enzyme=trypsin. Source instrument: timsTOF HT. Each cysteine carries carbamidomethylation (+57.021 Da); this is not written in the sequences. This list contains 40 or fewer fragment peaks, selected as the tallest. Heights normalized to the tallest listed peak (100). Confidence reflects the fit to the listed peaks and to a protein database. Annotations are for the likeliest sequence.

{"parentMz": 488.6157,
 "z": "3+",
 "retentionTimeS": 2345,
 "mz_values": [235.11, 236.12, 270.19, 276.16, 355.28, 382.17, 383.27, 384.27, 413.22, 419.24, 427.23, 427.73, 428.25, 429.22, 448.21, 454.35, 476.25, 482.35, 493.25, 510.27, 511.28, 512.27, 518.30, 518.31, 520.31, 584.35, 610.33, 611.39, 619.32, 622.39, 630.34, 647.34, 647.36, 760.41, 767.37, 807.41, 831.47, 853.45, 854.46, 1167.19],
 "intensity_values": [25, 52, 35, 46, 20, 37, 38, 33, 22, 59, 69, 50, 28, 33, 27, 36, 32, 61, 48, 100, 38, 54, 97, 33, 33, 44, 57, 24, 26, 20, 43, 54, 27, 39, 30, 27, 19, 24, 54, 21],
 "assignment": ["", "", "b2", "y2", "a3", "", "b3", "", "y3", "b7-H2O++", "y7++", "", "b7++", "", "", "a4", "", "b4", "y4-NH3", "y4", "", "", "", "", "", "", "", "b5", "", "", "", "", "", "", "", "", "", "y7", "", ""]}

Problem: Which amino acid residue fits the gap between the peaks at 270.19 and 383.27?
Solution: The step is 113.08; leucine or isoleucine (L/I) has residue mass 113.08 and matches it.

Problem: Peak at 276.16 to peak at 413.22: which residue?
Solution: With a residue mass of 137.06, histidine (H) matches the gap of 137.06.

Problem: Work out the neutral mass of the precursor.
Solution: In daltons, 1462.825, from (m/z − 1.00728) × 3.

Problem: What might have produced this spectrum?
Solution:
* RLLVEPFVPHEK (99%)

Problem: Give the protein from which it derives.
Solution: ATP citrate synthase (NEF87_000073, A0ABY6HKG4), residues 105 to 116.

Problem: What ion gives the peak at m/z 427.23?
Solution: m/z 427.23 is labelled y7++, which refers to the last 7 residues (PFVPHEK), charge 2+.

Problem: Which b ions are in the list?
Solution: b2, b3, b4, b5 and b7.

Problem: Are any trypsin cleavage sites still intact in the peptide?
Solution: The chain stayed uncut after R1, which makes 1.